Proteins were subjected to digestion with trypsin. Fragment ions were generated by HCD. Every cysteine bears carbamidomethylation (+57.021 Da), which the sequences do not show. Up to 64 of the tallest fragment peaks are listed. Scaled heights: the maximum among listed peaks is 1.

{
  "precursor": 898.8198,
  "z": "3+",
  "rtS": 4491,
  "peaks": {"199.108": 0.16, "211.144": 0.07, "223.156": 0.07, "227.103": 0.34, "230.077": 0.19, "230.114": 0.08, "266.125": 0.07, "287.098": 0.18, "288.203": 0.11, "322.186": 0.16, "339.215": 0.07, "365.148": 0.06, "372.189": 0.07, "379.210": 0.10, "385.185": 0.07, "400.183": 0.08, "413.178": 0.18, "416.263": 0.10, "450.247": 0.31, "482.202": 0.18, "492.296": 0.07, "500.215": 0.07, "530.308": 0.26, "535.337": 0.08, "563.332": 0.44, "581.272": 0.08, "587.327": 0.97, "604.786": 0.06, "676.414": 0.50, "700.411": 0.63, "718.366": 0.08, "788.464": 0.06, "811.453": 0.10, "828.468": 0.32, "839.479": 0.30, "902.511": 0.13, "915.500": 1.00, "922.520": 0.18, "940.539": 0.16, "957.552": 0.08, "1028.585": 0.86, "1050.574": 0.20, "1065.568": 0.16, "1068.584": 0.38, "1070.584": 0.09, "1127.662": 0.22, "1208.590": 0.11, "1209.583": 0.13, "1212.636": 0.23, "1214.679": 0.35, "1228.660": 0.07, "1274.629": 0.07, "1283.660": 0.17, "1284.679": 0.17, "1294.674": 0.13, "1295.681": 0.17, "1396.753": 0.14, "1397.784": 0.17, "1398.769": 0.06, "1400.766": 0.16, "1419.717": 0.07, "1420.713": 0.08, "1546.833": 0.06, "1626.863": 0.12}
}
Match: ALHQIIYTQPEWSVLSQIGNQLR, very high
Calculated mass: 2693.4289 Da; Error: +3.2 ppm; Cleavage: one end was not made by the enzyme; Order taken from the database: A1-H3, T8-Q9, P10-E11, L22-R23
Annotated peaks: internal PE-CO (199.108), internal PE (227.103), internal TQ (230.114), internal HQ (266.125), y(2) (288.203), b(3) (322.186), internal LHQ (379.210), y(3) (416.263), b(4) (450.247), internal LHQI (492.296), internal PEWS (500.215), y(4) (530.308), a(5) (535.337), b(5) (563.332), y(5) (587.327), b(6) (676.414), y(6) (700.411), y(7) (828.468), b(7) (839.479), y(8) (915.500), b(8)-H2O (922.520), y(9) (1028.585), b(9)-H2O (1050.574), b(9) (1068.584), y(10) (1127.662), y(11) (1214.679), b(11) (1294.674), b(11)+i (1295.681), y(12) (1400.766), y(14) (1626.863)